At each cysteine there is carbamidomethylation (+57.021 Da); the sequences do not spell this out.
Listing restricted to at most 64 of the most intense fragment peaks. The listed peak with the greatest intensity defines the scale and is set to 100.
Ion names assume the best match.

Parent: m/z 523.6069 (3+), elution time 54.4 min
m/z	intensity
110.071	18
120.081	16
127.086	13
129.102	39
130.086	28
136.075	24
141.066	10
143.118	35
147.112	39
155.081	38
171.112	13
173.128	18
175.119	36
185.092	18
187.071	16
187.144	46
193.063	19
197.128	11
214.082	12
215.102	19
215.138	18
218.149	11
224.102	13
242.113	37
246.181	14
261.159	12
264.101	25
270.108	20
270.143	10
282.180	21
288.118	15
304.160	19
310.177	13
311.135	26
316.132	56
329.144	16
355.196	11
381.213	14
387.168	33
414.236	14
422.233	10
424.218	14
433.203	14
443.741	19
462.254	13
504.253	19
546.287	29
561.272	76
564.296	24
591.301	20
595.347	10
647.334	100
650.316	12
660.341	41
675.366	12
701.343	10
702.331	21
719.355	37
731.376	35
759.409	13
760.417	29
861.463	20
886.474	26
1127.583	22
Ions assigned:
m/z 147.112: y1 +K
m/z 218.149: y2 +A
m/z 381.213: y3 +Y
m/z 595.347: y5 +TI
m/z 886.474: y8 +PGH
m/z 443.741: y8^2
m/z 1127.583: y11 +PGS
m/z 564.296: y11^2
m/z 155.081: b2 +PG
m/z 242.113: b3 +S
m/z 329.144: b4 +S
m/z 129.102: y1-H2O
m/z 130.086: y1-NH3
m/z 224.102: b3-H2O
m/z 311.135: b4-H2O
m/z 424.218: b5-H2O
m/z 127.086: a2
m/z 355.196: int(SIPG)
m/z 110.071: imm. H
m/z 136.075: imm. Y
Peptide: PGSSIPGSPGHTIYAK
Confidence in the match: near certain
Alternatives: n/a
Mods: none
Theoretical neutral mass: 1567.7995 Da
Cleavages seen: 9 of 15
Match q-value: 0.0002
Protein match: Actin-binding LIM protein 1 (Ablim1, Q8K4G5)
Location: 404-419
Precursor neutral mass: 1567.799 Da

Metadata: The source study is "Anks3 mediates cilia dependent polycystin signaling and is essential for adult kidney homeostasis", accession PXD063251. Taxonomy: Mus musculus. The study asks how Anks3 mediates cilia-dependent polycystin signaling in the kidney. Anks3 was immunoprecipitated from primary kidney cell cultures of an inducible Pkd1 conditional mouse line, with (Pkd1 knockout) or without (wild type) in vitro doxycycline induction, three mice each. The Anks3 interactors and phosphorylation changes were compared by label-free proteomics. Sample conditions: strain: Pkd1 flox/flox; Pax8rtTA; TetOCre; material: primary kidney cell culture; extract: anti-Anks3 immunoprecipitate, 75 kDa gel band. Protease used: trypsin. The spectra were recorded on Q Exactive Plus.